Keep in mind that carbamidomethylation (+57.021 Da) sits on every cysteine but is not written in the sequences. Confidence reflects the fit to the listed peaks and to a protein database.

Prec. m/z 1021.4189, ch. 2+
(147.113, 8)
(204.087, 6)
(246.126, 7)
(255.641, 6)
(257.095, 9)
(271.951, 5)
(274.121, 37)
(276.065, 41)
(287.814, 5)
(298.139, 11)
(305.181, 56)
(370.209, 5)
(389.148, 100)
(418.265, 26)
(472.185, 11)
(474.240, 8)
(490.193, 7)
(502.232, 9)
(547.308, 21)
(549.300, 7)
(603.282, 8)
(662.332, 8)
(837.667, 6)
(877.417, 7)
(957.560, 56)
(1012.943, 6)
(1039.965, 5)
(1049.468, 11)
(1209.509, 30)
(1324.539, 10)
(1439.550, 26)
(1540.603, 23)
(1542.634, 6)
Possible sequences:
1. LCDLTDDCGDNTDEIGTK (99%)
Chemical formula: C79H128N22O37S2; Precursor mass error: -1.0 ppm; Share of listed intensity explained: 75%; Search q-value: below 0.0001; Protein match: MAM and LDL-receptor class A domain-containing protein 1 (TRIADDRAFT_59472, B3S5T8); Residues: 4345-4362; Precursor neutral mass: 2040.823 Da; Order not shown by the fragments: L1-C2, G9-D10, N11-T12, G16-T17
Explained peaks: y1 at 147.113; y3 at 305.181; y4 at 418.265; y5 at 547.308; y6 at 662.332; y8 at 877.417; y10 at 1049.468; y11 at 1209.509; y12 at 1324.539; y13 at 1439.550; y14 at 1540.603; b2 at 274.121; b3 at 389.148; b4 at 502.232; b5 at 603.282; a2 at 246.126; a4 at 474.240; CD internal at 276.065; CDLT internal at 490.193

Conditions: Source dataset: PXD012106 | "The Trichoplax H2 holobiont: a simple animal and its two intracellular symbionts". This sample is of Trichoplax sp. H2 origin. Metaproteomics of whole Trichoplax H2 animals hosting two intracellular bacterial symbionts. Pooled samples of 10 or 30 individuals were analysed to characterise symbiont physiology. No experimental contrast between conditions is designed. Sample conditions: material: whole animals. The peptides come from proteins digested with trypsin. Data were collected with HCD fragmentation on Q Exactive.